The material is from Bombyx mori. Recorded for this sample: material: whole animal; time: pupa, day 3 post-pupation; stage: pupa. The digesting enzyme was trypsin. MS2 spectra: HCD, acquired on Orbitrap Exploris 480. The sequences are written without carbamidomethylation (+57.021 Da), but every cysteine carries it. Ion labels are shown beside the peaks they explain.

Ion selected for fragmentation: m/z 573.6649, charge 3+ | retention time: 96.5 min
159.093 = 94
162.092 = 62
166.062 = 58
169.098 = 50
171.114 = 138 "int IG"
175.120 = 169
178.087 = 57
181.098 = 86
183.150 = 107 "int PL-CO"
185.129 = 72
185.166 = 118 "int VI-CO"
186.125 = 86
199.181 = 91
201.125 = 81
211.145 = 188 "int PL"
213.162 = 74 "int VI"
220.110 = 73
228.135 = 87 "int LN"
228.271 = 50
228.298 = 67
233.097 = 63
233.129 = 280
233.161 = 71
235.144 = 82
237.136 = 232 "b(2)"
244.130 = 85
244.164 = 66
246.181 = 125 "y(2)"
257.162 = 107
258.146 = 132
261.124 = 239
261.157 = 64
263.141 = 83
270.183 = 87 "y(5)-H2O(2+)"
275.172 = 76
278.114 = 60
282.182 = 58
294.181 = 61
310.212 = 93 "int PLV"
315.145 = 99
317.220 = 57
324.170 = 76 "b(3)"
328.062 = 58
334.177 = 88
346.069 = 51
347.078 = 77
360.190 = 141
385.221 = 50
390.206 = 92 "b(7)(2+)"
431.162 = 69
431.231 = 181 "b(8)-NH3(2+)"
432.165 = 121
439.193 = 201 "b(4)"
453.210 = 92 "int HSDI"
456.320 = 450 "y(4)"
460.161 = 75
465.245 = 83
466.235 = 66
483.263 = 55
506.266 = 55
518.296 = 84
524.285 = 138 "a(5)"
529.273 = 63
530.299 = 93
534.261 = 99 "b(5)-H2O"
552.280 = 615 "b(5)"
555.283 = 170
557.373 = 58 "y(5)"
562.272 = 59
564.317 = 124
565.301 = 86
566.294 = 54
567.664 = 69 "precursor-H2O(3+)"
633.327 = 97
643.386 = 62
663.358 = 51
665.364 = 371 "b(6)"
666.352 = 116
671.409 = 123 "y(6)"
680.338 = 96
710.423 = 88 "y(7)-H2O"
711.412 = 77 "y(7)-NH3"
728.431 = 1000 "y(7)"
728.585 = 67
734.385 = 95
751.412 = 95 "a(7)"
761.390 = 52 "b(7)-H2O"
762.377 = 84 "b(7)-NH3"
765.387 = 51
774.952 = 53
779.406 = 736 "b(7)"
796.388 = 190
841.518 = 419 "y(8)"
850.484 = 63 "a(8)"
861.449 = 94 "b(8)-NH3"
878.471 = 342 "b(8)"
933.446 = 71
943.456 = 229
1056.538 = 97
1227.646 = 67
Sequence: VHSDILNVIGNTPLVK (confident)
Modifications: none
Formula: C77H131N21O23
Mass error: +0.1 ppm
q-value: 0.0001
From protein: Cystathionine beta-synthase (A0A8R2R3R1)
Location: 527-542
Order taken from the database: V1-H2, P13-L14, V15-K16